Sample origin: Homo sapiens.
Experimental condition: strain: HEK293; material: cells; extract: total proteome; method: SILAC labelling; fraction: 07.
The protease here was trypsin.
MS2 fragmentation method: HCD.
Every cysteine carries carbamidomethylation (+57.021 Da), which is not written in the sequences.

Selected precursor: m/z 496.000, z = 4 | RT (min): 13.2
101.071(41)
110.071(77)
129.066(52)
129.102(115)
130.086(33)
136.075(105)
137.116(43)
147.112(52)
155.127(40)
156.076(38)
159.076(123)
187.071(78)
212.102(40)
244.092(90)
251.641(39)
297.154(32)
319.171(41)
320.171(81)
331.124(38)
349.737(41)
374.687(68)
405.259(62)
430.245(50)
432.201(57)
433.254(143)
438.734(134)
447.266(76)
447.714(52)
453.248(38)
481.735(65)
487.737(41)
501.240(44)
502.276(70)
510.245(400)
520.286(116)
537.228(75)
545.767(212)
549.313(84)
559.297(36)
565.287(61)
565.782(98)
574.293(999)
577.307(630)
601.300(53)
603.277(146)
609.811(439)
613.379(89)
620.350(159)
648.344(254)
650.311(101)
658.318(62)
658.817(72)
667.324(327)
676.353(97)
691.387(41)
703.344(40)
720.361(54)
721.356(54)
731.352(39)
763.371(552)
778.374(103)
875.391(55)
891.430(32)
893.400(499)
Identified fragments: 147.112 = y1 | 447.266 = y4 | 720.361 = y7 | 438.734 = y8 2+ | 574.293 = y11 2+ | 609.811 = y12 2+ | 667.324 = y13 2+ | 731.352 = y15 2+ | 320.171 = b2 | 433.254 = b3 | 520.286 = b4 | 577.307 = b5 | 648.344 = b6 | 763.371 = b7 | 891.430 = b9 | 703.344 = b14 2+ | 129.102 = y1-H2O | 130.086 = y1-NH3 | 487.737 = y9-NH3 2+ | 565.287 = y11-H2O 2+ | 565.782 = y11-NH3 2+ | 601.300 = y12-NH3 2+ | 658.318 = y13-H2O 2+ | 658.817 = y13-NH3 2+ | 502.276 = b4-H2O | 251.641 = b4-H2O 2+ | 559.297 = b5-H2O | 405.259 = a3 | 549.313 = a5 | 620.350 = a6 | 101.071 = int(GA-CO) | 129.066 = int(GA) | 159.076 = int(AD-CO) | 187.071 = int(AD) | 244.092 = int(GAD) | 331.124 = int(SGAD) | 136.075 = Y immonium
Rank 1: RYLSGADAGVDRGSESGRK (99%)
Bond coverage: 13 of 18; From protein: BUD13 homolog (BUD13, Q9BRD0); Residues: 15-33; Measured neutral mass: 1979.971 Da